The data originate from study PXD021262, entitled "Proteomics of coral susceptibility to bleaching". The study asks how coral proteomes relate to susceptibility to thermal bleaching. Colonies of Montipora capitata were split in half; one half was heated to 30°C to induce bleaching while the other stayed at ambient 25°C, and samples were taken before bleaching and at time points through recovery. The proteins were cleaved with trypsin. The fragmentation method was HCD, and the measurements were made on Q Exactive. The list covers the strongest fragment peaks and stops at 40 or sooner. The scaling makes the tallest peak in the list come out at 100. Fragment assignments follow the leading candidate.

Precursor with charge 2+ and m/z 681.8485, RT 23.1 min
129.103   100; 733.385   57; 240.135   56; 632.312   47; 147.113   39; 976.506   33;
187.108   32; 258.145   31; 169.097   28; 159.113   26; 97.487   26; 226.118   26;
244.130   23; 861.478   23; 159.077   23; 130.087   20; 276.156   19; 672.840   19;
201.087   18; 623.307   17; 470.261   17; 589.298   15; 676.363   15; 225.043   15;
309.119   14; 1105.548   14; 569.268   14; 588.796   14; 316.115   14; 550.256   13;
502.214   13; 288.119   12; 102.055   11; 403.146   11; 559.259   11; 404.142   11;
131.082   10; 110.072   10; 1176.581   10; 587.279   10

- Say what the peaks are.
  102.055: Imm-E | 129.103: y1-H2O+ | 130.087: y1-NH3+ | 131.082: internal SA-CO | 147.113: y1+ | 159.077: internal SA | 159.113: a2+ | 169.097: b2-H2O+ | 187.108: b2+ | 201.087: internal AE | 240.135: b3-H2O+ | 244.130: internal DK | 258.145: b3+ | 276.156: y2+ | 288.119: internal SAE | 316.115: internal AED | 403.146: internal SAED | 502.214: b5+ | 588.796: y11++ | 589.298: y11++ M+1 | 623.307: y12-H2O++ | 632.312: y12++ | 672.840: p-H2O++ | 676.363: y6+ | 733.385: y7+ | 861.478: y8+ | 976.506: y9+ | 1105.548: y10+ | 1176.581: y11+

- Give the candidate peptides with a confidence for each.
  VSAEDKGTGNKEK, 99%

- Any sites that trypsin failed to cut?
  2, after K6 and K11.

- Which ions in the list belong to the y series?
  y1, y2, y6, y7, y8, y9, y10, y11 and y12.

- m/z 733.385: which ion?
  At m/z 733.385 the ion is y7+, which denotes the last 7 residues (GTGNKEK), charge 1+.

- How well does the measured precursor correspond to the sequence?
  The calculated m/z comes out at 681.8466, for an error of +2.8 ppm.